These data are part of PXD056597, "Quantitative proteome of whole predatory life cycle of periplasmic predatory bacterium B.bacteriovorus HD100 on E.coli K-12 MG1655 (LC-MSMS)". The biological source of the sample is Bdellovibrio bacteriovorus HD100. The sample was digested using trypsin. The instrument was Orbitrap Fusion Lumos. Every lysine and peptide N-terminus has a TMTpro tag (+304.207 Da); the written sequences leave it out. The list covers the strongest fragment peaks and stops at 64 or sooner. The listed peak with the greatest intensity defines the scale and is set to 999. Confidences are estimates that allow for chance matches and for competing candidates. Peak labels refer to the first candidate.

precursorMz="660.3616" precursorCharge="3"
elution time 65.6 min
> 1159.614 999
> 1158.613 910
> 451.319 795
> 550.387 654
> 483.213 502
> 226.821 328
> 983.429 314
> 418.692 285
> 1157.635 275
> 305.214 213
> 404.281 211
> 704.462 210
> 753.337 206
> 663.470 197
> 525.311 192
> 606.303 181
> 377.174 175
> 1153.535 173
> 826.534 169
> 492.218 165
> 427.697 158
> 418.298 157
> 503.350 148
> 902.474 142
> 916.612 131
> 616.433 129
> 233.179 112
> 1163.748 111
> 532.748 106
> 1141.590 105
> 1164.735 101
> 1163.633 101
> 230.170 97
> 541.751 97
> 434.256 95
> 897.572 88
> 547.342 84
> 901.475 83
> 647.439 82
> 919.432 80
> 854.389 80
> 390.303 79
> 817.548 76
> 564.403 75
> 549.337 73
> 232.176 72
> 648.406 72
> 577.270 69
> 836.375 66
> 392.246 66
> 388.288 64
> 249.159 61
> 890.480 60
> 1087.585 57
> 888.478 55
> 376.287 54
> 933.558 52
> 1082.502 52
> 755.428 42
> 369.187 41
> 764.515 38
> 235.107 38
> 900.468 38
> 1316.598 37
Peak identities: 451.319 is y_1 +K | 550.387 is y_2 +V | 663.470 is y_3 +I | 826.534 is y_4 +Y | 897.572 is y_5 +A | 434.256 is b_1 +E | 606.303 is b_3 +GD | 753.337 is b_4 +M(ox) | 854.389 is b_5 +T | 983.429 is b_6 +E | 1082.502 is b_7 +V | 1153.535 is b_8 +A | 1316.598 is b_9 +Y | 836.375 is b_5-H2O | 919.432 is b_6-CH4SO | 305.214 is intact tag
Candidates, best first: {"EGDM(ox)TEVAYIVK": "99%"}
Chemical formula: C75[13C]14H145N15[15N]4O28S
Theoretical neutral mass: 1978.0578 Da
Precursor error: +2.6 ppm
Bond coverage: 10 of 11
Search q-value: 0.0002
Species: Bdellovibrio bacteriovorus
Neutral mass: 1978.063 Da
Order taken from the database: G2-D3
Probable co-eluting peptide: VVIGPVK, charge 2, m/z 660.45; its peaks: 503.350 is b_2 | 616.433 is b_3 | 647.439 is y_3 | 704.462 is y_4 | 817.548 is y_5 | 916.612 is y_6